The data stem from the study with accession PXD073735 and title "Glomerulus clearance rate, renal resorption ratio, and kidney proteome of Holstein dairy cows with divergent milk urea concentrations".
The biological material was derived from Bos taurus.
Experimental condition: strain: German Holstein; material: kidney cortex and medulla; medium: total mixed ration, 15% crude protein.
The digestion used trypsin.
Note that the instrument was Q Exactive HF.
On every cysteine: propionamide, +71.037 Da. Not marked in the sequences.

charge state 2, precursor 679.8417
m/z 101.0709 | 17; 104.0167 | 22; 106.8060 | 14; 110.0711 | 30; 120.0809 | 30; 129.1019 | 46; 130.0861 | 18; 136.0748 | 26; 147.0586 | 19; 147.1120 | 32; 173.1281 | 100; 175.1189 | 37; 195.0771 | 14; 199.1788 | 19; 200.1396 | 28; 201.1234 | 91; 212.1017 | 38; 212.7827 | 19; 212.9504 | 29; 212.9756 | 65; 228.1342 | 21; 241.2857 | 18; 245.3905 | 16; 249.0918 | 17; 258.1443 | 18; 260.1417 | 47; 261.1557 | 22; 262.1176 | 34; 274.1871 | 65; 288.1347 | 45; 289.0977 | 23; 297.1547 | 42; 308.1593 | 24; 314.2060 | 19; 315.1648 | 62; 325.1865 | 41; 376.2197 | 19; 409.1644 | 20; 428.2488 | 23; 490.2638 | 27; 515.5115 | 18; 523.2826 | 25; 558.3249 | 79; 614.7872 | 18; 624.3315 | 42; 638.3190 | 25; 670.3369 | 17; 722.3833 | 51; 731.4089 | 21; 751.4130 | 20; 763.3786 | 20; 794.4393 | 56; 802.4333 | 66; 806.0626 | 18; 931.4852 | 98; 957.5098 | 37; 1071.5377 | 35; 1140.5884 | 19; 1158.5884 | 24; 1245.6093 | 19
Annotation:
y(1) +K	147.1120
y(3) +TQ	376.2197
y(4) +F	523.2826
y(5) +T	624.3315
y(7) +GL	794.4393
y(8) +Y	957.5098
y(9) +N	1071.5377
y(10) +C	1245.6093
b(2) +IC	288.1347
y(1)-H2O	129.1019
y(1)-NH3	130.0861
y(2)-NH3	258.1443
y(10)-NH3 2+	614.7872
a(2)	260.1417
imm. Q	101.0709
imm. F	120.0809
imm. Y	136.0748
Putative peptide: ICNYGLTFTQK (99%)
Modified residues: only the fixed ones; Formula: C61H95N15O18S; Theoretical neutral mass: 1357.6700 Da; Mass error: -0.9 ppm; Share of listed intensity explained: 26%; Cleavages seen: 8 of 10; Neutral mass: 1357.669 Da; Residues the ladder does not order: G5-L6, T9-Q10